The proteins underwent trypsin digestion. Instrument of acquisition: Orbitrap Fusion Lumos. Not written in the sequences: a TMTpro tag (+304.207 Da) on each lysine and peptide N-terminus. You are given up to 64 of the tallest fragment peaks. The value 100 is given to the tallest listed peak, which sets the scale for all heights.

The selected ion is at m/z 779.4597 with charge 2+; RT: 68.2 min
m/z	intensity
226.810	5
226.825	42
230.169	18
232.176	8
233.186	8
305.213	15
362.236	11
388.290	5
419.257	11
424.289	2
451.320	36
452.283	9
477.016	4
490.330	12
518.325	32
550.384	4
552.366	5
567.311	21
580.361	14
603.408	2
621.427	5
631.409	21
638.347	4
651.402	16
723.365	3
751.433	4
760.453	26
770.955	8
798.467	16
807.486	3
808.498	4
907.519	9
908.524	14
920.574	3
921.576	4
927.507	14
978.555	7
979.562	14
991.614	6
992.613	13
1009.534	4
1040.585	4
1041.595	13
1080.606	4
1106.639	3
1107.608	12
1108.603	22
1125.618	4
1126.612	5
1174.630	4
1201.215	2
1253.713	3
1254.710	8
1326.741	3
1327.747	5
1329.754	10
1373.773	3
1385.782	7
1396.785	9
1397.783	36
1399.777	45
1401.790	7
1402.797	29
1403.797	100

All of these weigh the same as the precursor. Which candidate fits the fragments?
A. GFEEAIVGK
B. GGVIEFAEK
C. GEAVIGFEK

Candidate B. Matched fragment ions of the b and y series: 5 for A, 14 for B and 5 for C.

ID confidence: 99%
Fragment matches:
cleaved tag	305.213
b1+	362.236
b2+	419.257
y1+	451.320
a3+	490.330
b3+	518.325
y2+	580.361
b4+	631.409
y3+	651.402
b5+	760.453
y4+	798.467
b6+	907.519
y5+	927.507
b7+	978.555
y6+	1040.585
b8+	1107.608